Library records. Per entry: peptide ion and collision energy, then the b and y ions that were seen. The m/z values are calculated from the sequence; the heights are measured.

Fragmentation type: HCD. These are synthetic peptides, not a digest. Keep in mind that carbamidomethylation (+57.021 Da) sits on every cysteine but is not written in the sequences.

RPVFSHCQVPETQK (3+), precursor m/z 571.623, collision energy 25
pk 556.277 100 b9²⁺
pk 602.314 90 y5
pk 506.743 77 b8²⁺
pk 505.262 49 y4
pk 442.713 41 b7²⁺
pk 724.389 33 b6
pk 362.698 30 b6²⁺
pk 669.325 30 b11²⁺
pk 147.113 26 y1
pk 701.383 22 y6
pk 495.240 18 y8²⁺
pk 829.441 15 y7
pk 1111.547 15 b9
pk 989.472 13 y8
pk 376.219 12 y3
pk 719.848 11 b12²⁺
pk 587.330 10 b5
pk 783.878 9 b13²⁺
pk 1012.478 9 b8
pk 563.769 8 y9²⁺
pk 778.880 6 y13²⁺
pk 275.171 5 y2

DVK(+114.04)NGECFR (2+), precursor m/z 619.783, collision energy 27
pk 512.735 100 y7²⁺
pk 782.325 94 y6
pk 668.282 46 y5
pk 457.241 35 b3
pk 1024.463 30 y7
pk 611.261 27 y4
pk 562.269 15 y8²⁺
pk 482.218 14 y3
pk 215.103 8 b2
pk 175.119 6 y1
pk 322.187 5 y2
pk 571.283 5 b4
pk 757.348 2 b6
pk 1064.447 2 b8

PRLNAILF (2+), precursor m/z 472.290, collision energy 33
pk 665.409 100 b6
pk 552.325 83 b5
pk 166.086 53 y1
pk 778.493 33 b7
pk 279.170 25 y2
pk 481.288 16 b4
pk 276.666 8 b5²⁺
pk 241.148 3 b4²⁺
pk 254.161 2 b2
pk 333.208 2 b6²⁺
pk 367.245 2 b3

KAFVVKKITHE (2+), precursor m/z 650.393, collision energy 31
pk 576.866 100 b10²⁺
pk 550.827 76 y9²⁺
pk 586.345 53 y10²⁺
pk 854.509 53 y7
pk 285.119 38 y2
pk 755.441 37 y6
pk 953.578 36 y8
pk 446.276 28 b4
pk 545.345 27 b5
pk 386.167 26 y3
pk 1100.646 25 y9
pk 1171.683 20 y10
pk 1015.666 18 b9
pk 627.346 17 y5
pk 347.208 16 b3
pk 477.293 16 y8²⁺
pk 673.440 12 b6
pk 499.251 10 y4
pk 914.619 10 b8
pk 200.139 8 b2
pk 427.758 7 y7²⁺

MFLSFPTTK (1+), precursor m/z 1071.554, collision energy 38
pk 279.116 100 b2
pk 446.261 73 y4
pk 248.160 53 y2
pk 349.208 34 y3
pk 147.113 21 y1
pk 392.200 19 b3
pk 593.329 10 y5
pk 479.232 8 b4

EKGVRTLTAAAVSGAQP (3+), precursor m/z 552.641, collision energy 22
pk 770.926 100 b16²⁺
pk 116.071 99 y1
pk 706.896 41 b15²⁺
pk 671.383 39 b6
pk 599.351 23 b12²⁺
pk 642.867 15 b13²⁺
pk 549.817 14 b11²⁺
pk 514.298 8 b10²⁺
pk 244.129 5 y2
pk 1197.695 2 b12
pk 315.166 1 y3
pk 1098.627 1 b11

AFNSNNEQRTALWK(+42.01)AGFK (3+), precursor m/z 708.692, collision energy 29
pk 953.482 100 y16²⁺
pk 896.460 52 y15²⁺
pk 852.944 21 y14²⁺
pk 219.113 14 b2
pk 795.923 13 y13²⁺
pk 778.425 12 y6
pk 422.240 10 y4
pk 592.345 8 y5
pk 738.902 8 y12²⁺
pk 891.509 8 y7
pk 674.380 7 y11²⁺
pk 351.203 6 y3
pk 1027.016 6 y17²⁺
pk 333.156 4 b3
pk 610.351 4 y10²⁺
pk 147.113 3 y1
pk 294.181 3 y2
pk 962.546 3 y8
pk 446.258 2 y7²⁺
pk 389.716 1 y6²⁺
pk 581.765 1 b10²⁺

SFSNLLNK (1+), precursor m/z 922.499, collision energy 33
pk 549.267 100 b5
pk 261.156 75 y2
pk 374.240 72 y3
pk 235.108 52 b2
pk 487.324 39 y4
pk 436.183 37 b4
pk 688.399 29 y6
pk 322.140 23 b3
pk 147.113 17 y1
pk 601.367 15 y5
pk 662.351 14 b6

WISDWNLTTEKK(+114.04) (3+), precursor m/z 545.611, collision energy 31
pk 720.389 100 y5
pk 619.341 89 y4
pk 389.251 37 y2
pk 802.352 27 b6
pk 518.293 23 y3
pk 300.171 20 b2
pk 833.473 20 y6
pk 502.230 13 b4
pk 947.516 9 y7
pk 668.331 8 y10²⁺
pk 360.698 7 y5²⁺
pk 688.309 6 b5
pk 310.174 5 y4²⁺
pk 915.436 4 b7
pk 387.203 3 b3
pk 417.240 3 y6²⁺
pk 567.301 3 y8²⁺
pk 724.873 2 y11²⁺
pk 261.156 1 y1
pk 1133.595 1 y8